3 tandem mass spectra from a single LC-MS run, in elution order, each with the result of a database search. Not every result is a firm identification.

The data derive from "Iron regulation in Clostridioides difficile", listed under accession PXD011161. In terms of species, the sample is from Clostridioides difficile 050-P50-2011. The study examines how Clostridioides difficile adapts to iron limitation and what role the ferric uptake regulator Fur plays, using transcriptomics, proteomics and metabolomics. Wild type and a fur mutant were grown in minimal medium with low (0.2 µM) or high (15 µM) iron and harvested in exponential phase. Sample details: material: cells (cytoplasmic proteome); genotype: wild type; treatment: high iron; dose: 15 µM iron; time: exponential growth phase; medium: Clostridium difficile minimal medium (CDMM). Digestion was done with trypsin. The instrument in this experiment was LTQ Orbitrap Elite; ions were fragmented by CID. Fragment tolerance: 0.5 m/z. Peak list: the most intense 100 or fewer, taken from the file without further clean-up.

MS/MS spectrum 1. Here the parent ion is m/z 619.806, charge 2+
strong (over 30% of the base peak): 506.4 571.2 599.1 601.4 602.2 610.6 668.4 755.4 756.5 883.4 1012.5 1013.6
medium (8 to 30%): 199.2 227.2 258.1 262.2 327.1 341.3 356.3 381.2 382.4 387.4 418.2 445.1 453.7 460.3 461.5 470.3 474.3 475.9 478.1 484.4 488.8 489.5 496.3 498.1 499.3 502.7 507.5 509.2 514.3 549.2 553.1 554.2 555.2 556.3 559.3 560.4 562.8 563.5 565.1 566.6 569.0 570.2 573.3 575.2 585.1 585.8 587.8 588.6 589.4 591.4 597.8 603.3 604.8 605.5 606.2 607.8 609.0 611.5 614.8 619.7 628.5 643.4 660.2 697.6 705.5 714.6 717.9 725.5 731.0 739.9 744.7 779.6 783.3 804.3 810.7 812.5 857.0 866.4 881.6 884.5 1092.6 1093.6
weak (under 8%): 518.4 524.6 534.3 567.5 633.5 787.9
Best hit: LLEQSN[+0.9840]GWYK (0.98)
Calculated mass: 1237.5979 Da
Share of listed intensity explained: 29%
Backbone bonds with an ion: 6 of 9
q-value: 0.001
Annotation: 496.3 is y3 +WYK | 668.4 is y5 +N[+0.9840]G | 755.4 is y6 +S | 883.4 is y7 +Q | 1012.5 is y8 +E | 227.2 is b2 +LL | 356.3 is b3 +E | 484.4 is b4 +Q | 571.2 is b5 +S | 1092.6 is b9 | 866.4 is y7-NH3 | 199.2 is a2 | 610.6 is p-H2O²⁺ | 884.5 is y7 iso1 | 1013.6 is y8 iso1 | 1093.6 is b9 iso1

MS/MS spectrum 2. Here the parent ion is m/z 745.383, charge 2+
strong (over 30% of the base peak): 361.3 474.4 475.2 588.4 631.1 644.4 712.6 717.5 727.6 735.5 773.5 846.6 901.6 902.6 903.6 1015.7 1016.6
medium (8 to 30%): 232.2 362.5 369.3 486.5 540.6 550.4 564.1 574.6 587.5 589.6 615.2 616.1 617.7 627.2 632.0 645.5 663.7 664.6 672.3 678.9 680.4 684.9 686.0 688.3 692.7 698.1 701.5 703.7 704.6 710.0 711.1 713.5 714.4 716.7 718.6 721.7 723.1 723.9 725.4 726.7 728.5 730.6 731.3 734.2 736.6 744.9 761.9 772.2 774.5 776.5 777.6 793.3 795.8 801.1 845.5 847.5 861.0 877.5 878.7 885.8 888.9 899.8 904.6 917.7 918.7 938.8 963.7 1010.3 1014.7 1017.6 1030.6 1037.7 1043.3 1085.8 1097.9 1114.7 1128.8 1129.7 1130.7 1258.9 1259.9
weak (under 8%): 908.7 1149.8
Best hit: DLM[+15.9949]VLEQ[+0.9840]GIIEGR (0.98)
Calculated mass: 1488.7494 Da
Share of listed intensity explained: 34%
Backbone bonds with an ion: 9 of 12
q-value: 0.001
Annotation: 232.2 is y2 +GR | 361.3 is y3 +E | 474.4 is y4 +I | 587.5 is y5 +I | 644.4 is y6 +G | 773.5 is y7 +Q[+0.9840] | 902.6 is y8 +E | 1015.7 is y9 +L | 1114.7 is y10 +V | 588.4 is b5 | 717.5 is b6 +E | 846.6 is b7 +Q[+0.9840] | 1016.6 is b9 +GI | 1129.7 is b10 +I | 589.6 is b5 iso1 | 645.5 is y6 iso1 | 774.5 is y7 iso1 | 847.5 is b7 iso1 | 1017.6 is b9 iso1 | 1130.7 is b10 iso1

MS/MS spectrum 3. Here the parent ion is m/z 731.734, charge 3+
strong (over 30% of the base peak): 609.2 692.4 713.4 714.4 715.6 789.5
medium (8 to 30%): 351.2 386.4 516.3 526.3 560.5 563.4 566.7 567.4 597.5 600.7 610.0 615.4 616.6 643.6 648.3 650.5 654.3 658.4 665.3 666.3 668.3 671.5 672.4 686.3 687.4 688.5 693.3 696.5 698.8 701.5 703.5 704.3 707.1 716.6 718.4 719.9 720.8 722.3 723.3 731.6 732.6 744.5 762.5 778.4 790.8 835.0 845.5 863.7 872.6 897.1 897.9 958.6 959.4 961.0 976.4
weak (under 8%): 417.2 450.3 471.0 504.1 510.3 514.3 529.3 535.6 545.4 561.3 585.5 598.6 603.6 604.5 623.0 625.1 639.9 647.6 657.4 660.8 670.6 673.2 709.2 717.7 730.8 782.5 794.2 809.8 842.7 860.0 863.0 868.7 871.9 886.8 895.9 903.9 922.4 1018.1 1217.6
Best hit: GTLETLFTLPISNLELVM[+15.9949]GK picked at isotope +1 (0.80); else GTLETLFTLPISN[+0.9840]LELVM[+15.9949]GK (0.20)
Annotation, taking the likeliest candidate: 351.2 is y3 +M[+15.9949]GK | 450.3 is y4 +V | 563.4 is y5 +L | 692.4 is y6 +E | 560.5 is y10²⁺ | 609.2 is y11²⁺ +P | 665.3 is y12²⁺ +L | 789.5 is y14²⁺ +FT | 961.0 is y17²⁺ +ETL | 615.4 is b6 | 762.5 is b7 +F | 976.4 is b9 +TL | 545.4 is y5-H2O | 744.5 is b7-H2O | 845.5 is b8-H2O | 958.6 is b9-H2O | 693.3 is y6 iso1 | 959.4 is b9-H2O iso1